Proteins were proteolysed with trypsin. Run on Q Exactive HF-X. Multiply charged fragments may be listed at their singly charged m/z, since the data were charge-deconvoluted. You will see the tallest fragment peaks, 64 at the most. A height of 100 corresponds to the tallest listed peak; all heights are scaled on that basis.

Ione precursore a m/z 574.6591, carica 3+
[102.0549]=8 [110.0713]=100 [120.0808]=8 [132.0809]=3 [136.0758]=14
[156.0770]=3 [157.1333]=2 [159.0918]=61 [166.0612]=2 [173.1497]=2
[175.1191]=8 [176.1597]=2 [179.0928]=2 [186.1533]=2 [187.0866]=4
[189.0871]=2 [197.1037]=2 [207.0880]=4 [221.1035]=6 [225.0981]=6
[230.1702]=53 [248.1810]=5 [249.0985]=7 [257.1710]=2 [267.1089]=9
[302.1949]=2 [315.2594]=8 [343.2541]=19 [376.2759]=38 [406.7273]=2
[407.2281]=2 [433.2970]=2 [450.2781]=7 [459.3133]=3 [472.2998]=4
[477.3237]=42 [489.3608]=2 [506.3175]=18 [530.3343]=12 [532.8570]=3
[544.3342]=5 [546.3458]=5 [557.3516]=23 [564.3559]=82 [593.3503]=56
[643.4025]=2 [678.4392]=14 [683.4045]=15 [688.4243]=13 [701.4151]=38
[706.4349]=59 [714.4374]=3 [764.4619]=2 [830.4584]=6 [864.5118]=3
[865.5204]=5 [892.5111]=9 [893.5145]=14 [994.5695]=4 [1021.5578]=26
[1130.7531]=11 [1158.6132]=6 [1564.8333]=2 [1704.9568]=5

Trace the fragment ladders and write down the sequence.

Converting the precursor at m/z 574.6591 (3+) to neutral mass gives 1720.955 Da.

The y ions, taken from the C-terminus, build up from water plus a proton (19.018):
y1 376.2759: +357.2581 = K(+229.16)
y2 477.3237: +101.0478 = T
y3 564.3559: +87.0322 = S
y4 701.4151: +137.0592 = H
y5 830.4584: +129.0433 = E
Taking the last y ion from MH+ leaves 891.50 = residues not identified by this step

b series, N-terminal end first, starting from the mass of a proton (1.007):
b1 343.2541: +342.2468 = L/I with the terminal +229.16
b2 506.3175: +163.0634 = Y
b3 593.3503: +87.0328 = S
b4 706.4349: +113.0846 = L/I
b5 892.5111: +186.0762 = W
b6 1021.5578: +129.0467 = E
b7 1158.6132: +137.0554 = H
Spacing between the final b ion and MH+ minus water: 545.34 = residues not identified by this step

(+229.16)-IYSLWEHSTK(+229.16) is the matched peptide, and its calculated mass is 1720.955 Da. Note that the steps do not separate L from I.

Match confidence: 0.99
Fragment matches: {"immonium E": 102.0549, "immonium H": 110.0713, "immonium Y": 136.0758, "immonium W": 159.0918, "ST internal": 189.0871, "HS-CO internal": 197.1037, "HS-H2O internal": 207.0880, "HS internal": 225.0981, "cleaved tag": 230.1702, "EH-H2O internal": 249.0985, "EH internal": 267.1089, "a1": 315.2594, "b1": 343.2541, "y1": 376.2759, "y5-H2O^2+": 406.7273, "y5-H2O^2+ isotope": 407.2281, "y2-H2O": 459.3133, "y2": 477.3237, "b2": 506.3175, "y3-H2O": 546.3458, "y3": 564.3559, "b3": 593.3503, "a4": 678.4392, "y4-H2O": 683.4045, "b4-H2O": 688.4243, "y4": 701.4151, "b4": 706.4349, "y5": 830.4584, "b5": 892.5111, "b6": 1021.5578, "b7": 1158.6132}